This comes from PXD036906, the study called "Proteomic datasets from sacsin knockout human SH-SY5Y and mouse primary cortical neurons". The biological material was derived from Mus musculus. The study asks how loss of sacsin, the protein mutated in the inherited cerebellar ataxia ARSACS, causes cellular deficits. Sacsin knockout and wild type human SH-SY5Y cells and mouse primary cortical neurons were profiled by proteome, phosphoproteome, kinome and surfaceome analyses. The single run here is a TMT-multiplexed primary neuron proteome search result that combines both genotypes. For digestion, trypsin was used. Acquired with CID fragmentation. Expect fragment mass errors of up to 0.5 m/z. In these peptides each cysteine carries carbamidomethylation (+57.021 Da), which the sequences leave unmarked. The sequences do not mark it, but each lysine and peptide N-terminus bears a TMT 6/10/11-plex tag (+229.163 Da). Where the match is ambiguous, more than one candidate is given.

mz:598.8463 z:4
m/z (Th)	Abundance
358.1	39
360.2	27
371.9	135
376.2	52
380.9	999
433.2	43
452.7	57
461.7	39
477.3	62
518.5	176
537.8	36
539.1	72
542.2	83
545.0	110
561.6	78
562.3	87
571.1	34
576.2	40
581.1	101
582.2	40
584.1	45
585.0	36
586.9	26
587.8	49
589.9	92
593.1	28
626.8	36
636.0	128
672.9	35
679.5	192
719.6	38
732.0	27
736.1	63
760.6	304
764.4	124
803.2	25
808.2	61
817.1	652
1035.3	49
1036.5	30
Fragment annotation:
m/z 358.1: b1
m/z 376.2: y1
m/z 380.9: y4++
m/z 477.3: y2
m/z 518.5: b8++
m/z 562.3: b9++
m/z 626.8: y9-H2O++
m/z 636.0: y9++
m/z 679.5: y10++
m/z 732.0: b12++
m/z 736.1: y11++
m/z 760.6: b13++
m/z 764.4: b5 or y12++
m/z 817.1: b14++
Best hit: QPPLVTGISPNEGIPWTK
Probability: 99%
Modified residues: only the fixed ones
Calculated monoisotopic mass: 2391.3568 Da
Mass error: -0.3 ppm
Share of listed intensity explained: 68%
Precursor neutral mass: 2391.356 Da
Stretches of unproven order: P2-G7, P10-E12, P15-W16